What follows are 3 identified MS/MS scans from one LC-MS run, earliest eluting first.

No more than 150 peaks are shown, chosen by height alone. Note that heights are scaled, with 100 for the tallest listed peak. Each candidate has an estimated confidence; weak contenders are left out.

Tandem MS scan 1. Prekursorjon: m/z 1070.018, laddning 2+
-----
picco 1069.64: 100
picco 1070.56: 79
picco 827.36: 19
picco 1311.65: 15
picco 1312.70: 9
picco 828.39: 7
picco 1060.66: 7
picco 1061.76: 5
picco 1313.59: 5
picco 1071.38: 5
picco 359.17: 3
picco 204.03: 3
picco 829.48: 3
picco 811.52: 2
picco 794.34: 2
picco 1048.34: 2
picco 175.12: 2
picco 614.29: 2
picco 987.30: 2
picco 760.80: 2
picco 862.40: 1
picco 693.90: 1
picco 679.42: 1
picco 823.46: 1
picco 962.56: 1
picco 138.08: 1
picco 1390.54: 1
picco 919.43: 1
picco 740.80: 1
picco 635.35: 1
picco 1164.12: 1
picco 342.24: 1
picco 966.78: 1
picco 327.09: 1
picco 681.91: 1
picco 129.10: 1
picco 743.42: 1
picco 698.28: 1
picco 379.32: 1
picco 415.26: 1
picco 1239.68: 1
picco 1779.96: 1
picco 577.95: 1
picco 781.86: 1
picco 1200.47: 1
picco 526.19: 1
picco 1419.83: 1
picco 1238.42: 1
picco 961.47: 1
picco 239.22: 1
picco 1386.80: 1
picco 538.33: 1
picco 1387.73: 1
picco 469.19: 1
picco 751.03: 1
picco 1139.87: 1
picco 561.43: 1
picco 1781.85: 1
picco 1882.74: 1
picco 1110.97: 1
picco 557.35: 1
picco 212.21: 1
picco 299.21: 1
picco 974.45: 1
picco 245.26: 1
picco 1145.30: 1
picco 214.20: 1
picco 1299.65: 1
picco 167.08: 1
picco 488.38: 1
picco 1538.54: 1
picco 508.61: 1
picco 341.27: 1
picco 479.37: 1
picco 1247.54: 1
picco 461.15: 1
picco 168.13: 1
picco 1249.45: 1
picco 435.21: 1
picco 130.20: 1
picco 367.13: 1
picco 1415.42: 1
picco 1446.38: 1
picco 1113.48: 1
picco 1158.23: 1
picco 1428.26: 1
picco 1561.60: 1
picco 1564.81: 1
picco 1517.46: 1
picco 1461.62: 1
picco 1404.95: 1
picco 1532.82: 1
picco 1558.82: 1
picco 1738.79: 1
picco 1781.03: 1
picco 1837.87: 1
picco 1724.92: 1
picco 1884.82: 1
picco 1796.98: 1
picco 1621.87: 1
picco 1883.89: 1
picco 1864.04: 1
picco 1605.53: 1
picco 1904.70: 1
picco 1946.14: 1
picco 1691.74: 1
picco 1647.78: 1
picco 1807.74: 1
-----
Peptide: VRASYYVVSGNDPANGEPSR as its M+1 isotope - near certain, 99%
Modified residues: none
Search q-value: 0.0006
Labelled peaks: 175.12: y1 | 359.17: y3 | 488.38: y4 | 827.36: y8 | 1113.48: y11 | 557.35: y11 2+ | 1200.47: y12 | 1299.65: y13 | 1561.60: y15 | 1882.74: y18 | 327.09: b3 | 1311.65: b12 | 1779.96: b17 | 245.26: y2-NH3 | 341.27: y3-H2O | 342.24: y3-NH3 | 239.22: b2-NH3 | 1390.54: b13-H2O | 1461.62: b14-H2O | 299.21: a3 | 811.52: a7 | 1060.66: precursor-H2O 2+ | 828.39: y8 13C | 1312.70: b12 13C | 1781.03: b17 13C | 1883.89: y18 13C

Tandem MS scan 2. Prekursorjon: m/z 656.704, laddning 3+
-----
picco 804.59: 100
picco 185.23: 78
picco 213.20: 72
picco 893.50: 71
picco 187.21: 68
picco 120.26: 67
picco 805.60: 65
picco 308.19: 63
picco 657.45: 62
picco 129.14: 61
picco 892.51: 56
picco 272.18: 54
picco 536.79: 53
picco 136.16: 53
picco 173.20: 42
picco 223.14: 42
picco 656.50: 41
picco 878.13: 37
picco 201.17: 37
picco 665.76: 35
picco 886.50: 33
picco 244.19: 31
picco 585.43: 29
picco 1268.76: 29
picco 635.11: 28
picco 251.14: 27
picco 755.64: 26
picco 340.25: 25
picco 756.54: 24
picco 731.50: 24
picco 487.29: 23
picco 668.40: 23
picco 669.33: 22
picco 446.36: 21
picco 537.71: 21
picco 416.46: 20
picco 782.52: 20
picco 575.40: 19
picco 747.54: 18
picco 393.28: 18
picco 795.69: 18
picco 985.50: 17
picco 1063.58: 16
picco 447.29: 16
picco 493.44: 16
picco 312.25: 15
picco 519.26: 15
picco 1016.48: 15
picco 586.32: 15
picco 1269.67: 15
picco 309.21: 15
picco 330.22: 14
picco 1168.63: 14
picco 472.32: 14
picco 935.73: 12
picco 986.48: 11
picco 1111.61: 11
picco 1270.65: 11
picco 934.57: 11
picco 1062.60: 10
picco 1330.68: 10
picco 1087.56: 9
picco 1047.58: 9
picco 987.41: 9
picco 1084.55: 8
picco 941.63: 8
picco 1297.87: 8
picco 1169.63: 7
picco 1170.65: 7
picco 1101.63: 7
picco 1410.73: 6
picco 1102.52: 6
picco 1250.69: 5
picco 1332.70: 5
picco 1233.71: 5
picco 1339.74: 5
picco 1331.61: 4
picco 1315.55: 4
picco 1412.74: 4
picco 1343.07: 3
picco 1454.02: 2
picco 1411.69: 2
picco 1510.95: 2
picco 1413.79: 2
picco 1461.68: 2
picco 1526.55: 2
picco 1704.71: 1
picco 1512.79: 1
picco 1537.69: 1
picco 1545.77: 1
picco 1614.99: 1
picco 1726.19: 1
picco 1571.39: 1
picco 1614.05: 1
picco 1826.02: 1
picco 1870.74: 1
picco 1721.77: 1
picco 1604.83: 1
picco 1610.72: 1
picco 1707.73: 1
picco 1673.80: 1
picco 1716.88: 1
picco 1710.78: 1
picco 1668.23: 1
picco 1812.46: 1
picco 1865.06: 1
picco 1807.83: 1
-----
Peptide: VLFPGNAPQNKILEGLEK as its M+1 isotope - near certain, 99%
Modified residues: none
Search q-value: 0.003
Labelled peaks: 446.36: y4 | 575.40: y5 | 1268.76: y11 | 635.11: y11 2+ | 1339.74: y12 | 1454.02: y13 | 1510.95: y14 | 804.59: y15 2+ | 536.79: y15 3+ | 878.13: y16 2+ | 934.57: y17 2+ | 213.20: b2 | 129.14: y1-H2O | 1250.69: y11-H2O | 185.23: a2 | 120.26: Imm-F | 1269.67: y11 13C

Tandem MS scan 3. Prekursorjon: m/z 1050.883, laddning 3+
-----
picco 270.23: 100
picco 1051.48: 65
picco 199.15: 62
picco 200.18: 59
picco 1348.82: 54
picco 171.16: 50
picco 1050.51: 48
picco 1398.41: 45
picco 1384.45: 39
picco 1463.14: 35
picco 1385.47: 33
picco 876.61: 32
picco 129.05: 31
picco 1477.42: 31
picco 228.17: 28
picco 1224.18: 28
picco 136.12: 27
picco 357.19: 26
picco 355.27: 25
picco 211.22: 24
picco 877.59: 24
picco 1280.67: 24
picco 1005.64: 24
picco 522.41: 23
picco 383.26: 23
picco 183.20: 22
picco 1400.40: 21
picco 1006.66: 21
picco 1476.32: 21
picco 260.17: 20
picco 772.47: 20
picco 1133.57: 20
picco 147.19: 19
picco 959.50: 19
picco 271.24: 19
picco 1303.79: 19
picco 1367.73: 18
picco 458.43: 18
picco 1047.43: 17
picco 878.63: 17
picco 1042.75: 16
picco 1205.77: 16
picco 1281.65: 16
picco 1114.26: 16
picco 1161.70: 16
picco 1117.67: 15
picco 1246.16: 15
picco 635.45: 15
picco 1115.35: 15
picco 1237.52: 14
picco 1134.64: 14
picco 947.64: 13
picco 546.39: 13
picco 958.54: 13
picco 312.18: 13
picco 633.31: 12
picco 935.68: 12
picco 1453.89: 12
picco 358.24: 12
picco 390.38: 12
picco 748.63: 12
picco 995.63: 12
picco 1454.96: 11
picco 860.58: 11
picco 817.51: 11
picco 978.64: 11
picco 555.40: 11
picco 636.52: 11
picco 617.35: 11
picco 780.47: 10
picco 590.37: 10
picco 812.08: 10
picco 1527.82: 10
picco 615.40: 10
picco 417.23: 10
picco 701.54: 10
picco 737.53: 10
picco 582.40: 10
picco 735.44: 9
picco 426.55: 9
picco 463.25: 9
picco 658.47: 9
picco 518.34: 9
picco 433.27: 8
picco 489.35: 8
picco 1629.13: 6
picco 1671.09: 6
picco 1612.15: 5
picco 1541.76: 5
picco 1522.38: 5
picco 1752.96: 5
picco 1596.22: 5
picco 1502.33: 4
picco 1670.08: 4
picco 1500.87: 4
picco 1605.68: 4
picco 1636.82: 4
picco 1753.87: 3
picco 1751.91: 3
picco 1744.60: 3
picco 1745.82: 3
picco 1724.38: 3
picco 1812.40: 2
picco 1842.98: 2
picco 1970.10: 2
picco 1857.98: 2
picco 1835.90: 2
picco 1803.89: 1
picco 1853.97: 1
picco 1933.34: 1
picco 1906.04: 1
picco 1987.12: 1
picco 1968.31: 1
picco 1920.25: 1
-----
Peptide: VVAIYDYTKDKEDELSFQEGAIIYVIK as its M+1 isotope - near certain, 99%
Modified residues: none
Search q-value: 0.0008
Labelled peaks: 147.19: y1 | 260.17: y2 | 522.41: y4 | 635.45: y5 | 748.63: y6 | 876.61: y8 | 1005.64: y9 | 1133.57: y10 | 1280.67: y11 | 1367.73: y12 | 1853.97: y16 | 1384.45: y23 2+ | 1476.32: y25 2+ | 199.15: b2 | 270.23: b3 | 383.26: b4 | 546.39: b5 | 935.68: b16 2+ | 1502.33: b26 2+ | 129.05: y1-H2O | 171.16: a2 | 355.27: a4 | 518.34: a5 or b9-H2O 2+ | 136.12: Imm-Y | 1134.64: y10 13C | 1281.65: y11 13C

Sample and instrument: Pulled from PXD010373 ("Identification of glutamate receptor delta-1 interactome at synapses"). Sampled organism(s): Mus musculus. The study maps proteins that bind the glutamate receptor delta-1 (GluD1) at developing synapses, to explain how it organises inhibitory synapses. GluD1 was immunoprecipitated from synaptic membrane fractions of postnatal day 15 mouse brains in three independent replicates, each compared with a control pull-down using total rabbit IgG. Sample conditions: strain: Swiss; material: brain synaptic membrane fraction; time: postnatal day 15; extract: immunoprecipitation, on-bead tryptic digest. The digestion used trypsin. The spectra come from Orbitrap Fusion Lumos, and fragmentation was by HCD. Fragments were measured at unit resolution, so match them within 0.5 m/z.